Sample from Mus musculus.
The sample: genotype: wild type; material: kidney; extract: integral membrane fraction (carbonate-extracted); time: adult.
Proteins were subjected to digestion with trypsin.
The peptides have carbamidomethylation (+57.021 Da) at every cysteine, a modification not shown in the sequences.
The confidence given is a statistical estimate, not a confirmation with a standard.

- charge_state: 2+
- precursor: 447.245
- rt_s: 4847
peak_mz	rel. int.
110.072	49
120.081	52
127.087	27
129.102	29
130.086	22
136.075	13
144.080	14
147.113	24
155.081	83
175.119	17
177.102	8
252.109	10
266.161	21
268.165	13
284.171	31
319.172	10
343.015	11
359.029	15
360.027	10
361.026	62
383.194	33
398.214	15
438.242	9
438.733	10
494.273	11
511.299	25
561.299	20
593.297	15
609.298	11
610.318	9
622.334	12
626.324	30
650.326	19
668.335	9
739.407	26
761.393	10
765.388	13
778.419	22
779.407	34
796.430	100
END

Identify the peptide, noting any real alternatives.
PGLDLNHK
Confidence: 99%

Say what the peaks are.
y1 147.113, y2 284.171, y3 398.214, y4 511.299, y5 626.324, y6 739.407, y7 796.430, b2 155.081, b3 268.165, b4 383.194, b6 610.318, y1-H2O 129.102, y1-NH3 130.086, y2-H2O 266.161, y4-NH3 494.273, y5-NH3 609.298, y7-H2O 778.419, y7-NH3 779.407, b6-NH3 593.297, a2 127.087, precursor-H2O 2+ 438.242, precursor-NH3 2+ 438.733, internal-NH 252.109, imm. H 110.072

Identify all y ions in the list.
y1, y2, y3, y4, y5, y6 and y7.

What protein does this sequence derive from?
Neprilysin (Mme, Q61391), residues 676 to 683.